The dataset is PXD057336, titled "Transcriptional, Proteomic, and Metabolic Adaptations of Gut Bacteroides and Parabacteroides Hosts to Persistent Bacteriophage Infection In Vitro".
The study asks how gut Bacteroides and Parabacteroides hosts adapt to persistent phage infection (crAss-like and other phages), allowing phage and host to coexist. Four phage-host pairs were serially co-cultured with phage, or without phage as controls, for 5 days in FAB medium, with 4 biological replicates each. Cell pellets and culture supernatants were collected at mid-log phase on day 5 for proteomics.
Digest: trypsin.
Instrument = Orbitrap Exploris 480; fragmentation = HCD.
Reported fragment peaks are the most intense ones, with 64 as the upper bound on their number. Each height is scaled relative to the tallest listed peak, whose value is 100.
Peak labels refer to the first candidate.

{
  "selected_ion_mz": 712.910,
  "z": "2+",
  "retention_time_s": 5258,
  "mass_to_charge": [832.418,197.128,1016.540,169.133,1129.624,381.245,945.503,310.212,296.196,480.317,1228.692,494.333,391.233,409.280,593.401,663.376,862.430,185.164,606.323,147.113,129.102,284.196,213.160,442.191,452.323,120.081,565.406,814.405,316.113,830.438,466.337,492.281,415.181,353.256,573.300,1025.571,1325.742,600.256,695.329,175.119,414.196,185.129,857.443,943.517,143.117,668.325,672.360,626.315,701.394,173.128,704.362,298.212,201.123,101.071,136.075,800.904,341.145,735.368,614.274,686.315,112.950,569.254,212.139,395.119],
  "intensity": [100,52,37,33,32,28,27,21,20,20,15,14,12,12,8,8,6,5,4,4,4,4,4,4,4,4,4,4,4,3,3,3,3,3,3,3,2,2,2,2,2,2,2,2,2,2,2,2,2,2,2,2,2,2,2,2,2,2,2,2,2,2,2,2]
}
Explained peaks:
- y1 +K, 147.113
- y3 +PF, 391.233
- y4 +T, 492.281
- y5 +N, 606.323
- y6 +E, 735.368
- y7 +P, 832.418
- y8 +I, 945.503
- y9 +A, 1016.540
- y10 +L, 1129.624
- y11 +V, 1228.692
- y12 +P, 1325.742
- y12²⁺, 663.376
- b2 +VP, 197.128
- b3 +V, 296.196
- b4 +L, 409.280
- b5 +A, 480.317
- b6 +I, 593.401
- y1-H2O, 129.102
- y7-H2O, 814.405
- a2, 169.133
- a5, 452.323
- a6, 565.406
- int LA, 185.129
- int VL-CO, 185.164
- int VL, 213.160
- int VLA, 284.196
- int LAI, 298.212
- int PVL, 310.212
- int PEN, 341.145
- int PENT, 442.191
- int PVLAI, 494.333
- int PENTPF, 686.315
- immonium F, 120.081
Shortlist: {"VPVLAIPENTPFK": 0.99}
Share of listed intensity explained: 83%; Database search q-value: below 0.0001